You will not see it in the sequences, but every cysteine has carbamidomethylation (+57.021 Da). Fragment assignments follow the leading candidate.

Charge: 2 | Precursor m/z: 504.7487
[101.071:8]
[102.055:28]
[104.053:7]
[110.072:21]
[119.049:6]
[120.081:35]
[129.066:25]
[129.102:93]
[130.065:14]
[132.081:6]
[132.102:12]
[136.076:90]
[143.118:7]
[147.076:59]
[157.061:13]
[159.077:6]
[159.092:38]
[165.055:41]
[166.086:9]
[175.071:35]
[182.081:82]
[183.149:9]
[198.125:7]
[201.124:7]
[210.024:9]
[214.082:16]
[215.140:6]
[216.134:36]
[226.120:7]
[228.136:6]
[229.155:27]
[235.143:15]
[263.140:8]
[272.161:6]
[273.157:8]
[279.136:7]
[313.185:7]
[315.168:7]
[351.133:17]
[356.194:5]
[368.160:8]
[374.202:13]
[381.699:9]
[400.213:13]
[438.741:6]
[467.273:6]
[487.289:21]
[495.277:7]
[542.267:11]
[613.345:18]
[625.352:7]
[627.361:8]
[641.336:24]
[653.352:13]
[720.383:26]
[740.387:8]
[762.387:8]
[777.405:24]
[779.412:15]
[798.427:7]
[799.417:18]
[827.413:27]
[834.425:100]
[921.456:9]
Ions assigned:
y1 +Y 182.08
y2 +W 368.16
y5 +PRV 720.38
y6 +G 777.41
y7 +G 834.43
y8 +S 921.46
b2 +SS 175.07
b6 542.27
b7 +V 641.34
b8 +W 827.41
b2-18 157.06
b3-18 214.08
a2 147.08
a7 613.35
a8 799.42
imm. Y 136.08
imm. W 159.09
First choice: SSGGPRVWY (firm)
Calculated mass: 1007.4825 Da
Precursor mass error: +0.4 ppm
Bonds covered: 7 of 8
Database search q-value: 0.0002
Source protein: Glucose-6-phosphate isomerase (GPI, P06744)
Location: 175-183
Organism: Homo sapiens
Measured neutral mass: 1007.483 Da
Residues whose order the peaks leave open: P5-R6

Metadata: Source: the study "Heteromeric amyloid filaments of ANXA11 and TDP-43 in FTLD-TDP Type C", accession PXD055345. The sample under study is from Homo sapiens. The sample: material: prefrontal cortex, sarkosyl-insoluble filament extract; clinical group: FTLD-TDP type C; extract: sarkosyl-insoluble, chymotrypsin digest; fraction: 4. Proteins were cut into peptides with chymotrypsin. Mass spectrometer Q Exactive Plus, fragmentation HCD.